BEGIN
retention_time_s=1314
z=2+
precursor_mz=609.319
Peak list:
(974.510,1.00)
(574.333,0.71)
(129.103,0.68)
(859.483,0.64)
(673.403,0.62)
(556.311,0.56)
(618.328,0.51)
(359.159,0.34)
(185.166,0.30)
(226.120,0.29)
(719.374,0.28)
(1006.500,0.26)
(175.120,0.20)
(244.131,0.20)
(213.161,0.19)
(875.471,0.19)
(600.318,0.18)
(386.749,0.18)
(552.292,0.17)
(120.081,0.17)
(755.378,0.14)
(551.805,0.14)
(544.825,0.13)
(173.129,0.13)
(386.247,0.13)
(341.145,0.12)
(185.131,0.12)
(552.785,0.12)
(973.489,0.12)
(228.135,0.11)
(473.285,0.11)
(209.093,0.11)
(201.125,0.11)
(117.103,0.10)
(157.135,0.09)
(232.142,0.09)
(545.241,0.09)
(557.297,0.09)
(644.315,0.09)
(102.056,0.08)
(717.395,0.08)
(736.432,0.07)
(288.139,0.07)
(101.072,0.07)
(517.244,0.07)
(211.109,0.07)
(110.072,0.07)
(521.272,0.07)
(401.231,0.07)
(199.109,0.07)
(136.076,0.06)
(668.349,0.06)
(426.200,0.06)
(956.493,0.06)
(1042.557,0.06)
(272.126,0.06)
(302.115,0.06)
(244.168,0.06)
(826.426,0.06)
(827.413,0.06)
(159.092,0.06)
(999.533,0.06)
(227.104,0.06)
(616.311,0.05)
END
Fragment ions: y1 (175.120); y2 (232.142); y4 (473.285); y5 (574.333); y6 (673.403); y7 (859.483); y8 (974.510); y9++ (551.805); b2 (244.131); b3 (359.159); b4 (545.241); b5 (644.315); y8-H2O (956.493); b2-H2O (226.120); b2-NH3 (227.104); b3-H2O (341.145); a4 (517.244); a5 (616.311); p-H2O++ (600.318); internal-VT-CO (173.129); internal-VT (201.125); internal-DW (302.115); imm Q (101.072); imm W (159.092)
Top hit: DKDWVTQLGR, 99%
Molecular formula: C53H84N16O17
Calculated monoisotopic mass: 1216.6200 Da
Intensity explained: 48%
Bonds covered: 8 of 9
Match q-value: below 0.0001
Protein: Peptidase M42, domain 2 (DEACI_2552, A0A8S0WGH0)
Location: 233-242
Protein's organism: Acididesulfobacillus acetoxydans
Observed mass: 1216.623 Da
Stretches of unproven order: Q7-L8

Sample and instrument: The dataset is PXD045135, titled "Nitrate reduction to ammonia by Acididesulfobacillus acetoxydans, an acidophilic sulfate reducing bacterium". The sample was prepared from Acididesulfobacillus acetoxydans. Sample conditions: strain: DSM 29876; material: cells; medium: anoxic basal medium with glycerol and yeast extract; time: mid-exponential phase; treatment: nitrate as electron acceptor (20 mM nitrate). enzyme=trypsin. The spectra come from Orbitrap Exploris 480, and fragmentation was by HCD.